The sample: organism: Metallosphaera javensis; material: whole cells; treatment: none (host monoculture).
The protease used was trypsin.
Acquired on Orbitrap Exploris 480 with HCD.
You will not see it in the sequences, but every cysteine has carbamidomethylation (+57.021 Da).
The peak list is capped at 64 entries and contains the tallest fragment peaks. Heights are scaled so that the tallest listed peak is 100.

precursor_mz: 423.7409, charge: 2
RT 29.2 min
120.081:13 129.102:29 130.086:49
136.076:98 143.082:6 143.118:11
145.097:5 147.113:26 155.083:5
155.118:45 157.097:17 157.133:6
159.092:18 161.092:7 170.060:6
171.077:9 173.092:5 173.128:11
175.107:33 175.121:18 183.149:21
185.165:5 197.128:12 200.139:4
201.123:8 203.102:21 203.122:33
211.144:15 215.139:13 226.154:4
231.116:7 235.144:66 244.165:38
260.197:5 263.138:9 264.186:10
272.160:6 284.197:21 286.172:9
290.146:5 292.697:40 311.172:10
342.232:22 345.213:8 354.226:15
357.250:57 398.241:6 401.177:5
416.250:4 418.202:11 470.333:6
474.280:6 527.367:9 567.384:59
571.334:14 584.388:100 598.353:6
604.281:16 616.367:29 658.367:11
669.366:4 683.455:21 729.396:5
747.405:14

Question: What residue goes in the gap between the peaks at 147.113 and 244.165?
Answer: A residue mass of 97.053, that of proline (P), matches the observed gap of 97.052.

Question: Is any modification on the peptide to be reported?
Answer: No reportable modification.

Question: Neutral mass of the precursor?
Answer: 845.467 Da, found by subtracting 1.00728 from the m/z and multiplying the difference by 2.

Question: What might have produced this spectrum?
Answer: VMSIATPK (high)

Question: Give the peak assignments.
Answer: 129.102 -> y1-H2O, 130.086 -> y1-NH3, 147.113 -> y1, 203.122 -> a2, 226.154 -> y2-H2O, 231.116 -> b2, 244.165 -> y2, 345.213 -> y3, 398.241 -> y4-H2O, 416.250 -> y4, 598.353 -> y6-H2O, 616.367 -> y6, 729.396 -> y7-H2O, 747.405 -> y7

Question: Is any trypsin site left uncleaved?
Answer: None.

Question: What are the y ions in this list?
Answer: y1, y2, y3, y4, y6 and y7.